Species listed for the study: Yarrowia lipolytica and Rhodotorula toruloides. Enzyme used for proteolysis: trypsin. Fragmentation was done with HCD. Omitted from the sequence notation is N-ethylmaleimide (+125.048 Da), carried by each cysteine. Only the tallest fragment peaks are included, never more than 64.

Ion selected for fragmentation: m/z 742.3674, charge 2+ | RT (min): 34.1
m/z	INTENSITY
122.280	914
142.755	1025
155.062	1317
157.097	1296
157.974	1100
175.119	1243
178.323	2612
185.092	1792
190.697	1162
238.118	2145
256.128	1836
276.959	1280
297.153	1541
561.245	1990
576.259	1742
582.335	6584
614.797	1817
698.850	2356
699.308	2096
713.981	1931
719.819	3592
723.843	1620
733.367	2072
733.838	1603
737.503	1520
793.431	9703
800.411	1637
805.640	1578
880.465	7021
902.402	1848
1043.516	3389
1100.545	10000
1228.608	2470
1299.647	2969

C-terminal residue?
Arginine, R.

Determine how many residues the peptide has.
Peptide length = 14 residues.

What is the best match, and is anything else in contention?
SPAQGYSPNPPNVR
How sure: 99%

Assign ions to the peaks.
a2 at 157.10, y1 at 175.12, b2 at 185.09, b3-H2O at 238.12, b3 at 256.13, PAQ internal at 297.15, y5 at 582.34, y11(2+) at 614.80, y13(2+) at 698.85, prec-H2O(2+) at 733.37, y7 at 793.43, y8 at 880.47, b9 at 902.40, y9 at 1043.52, y10 at 1100.55, y11 at 1228.61, y12 at 1299.65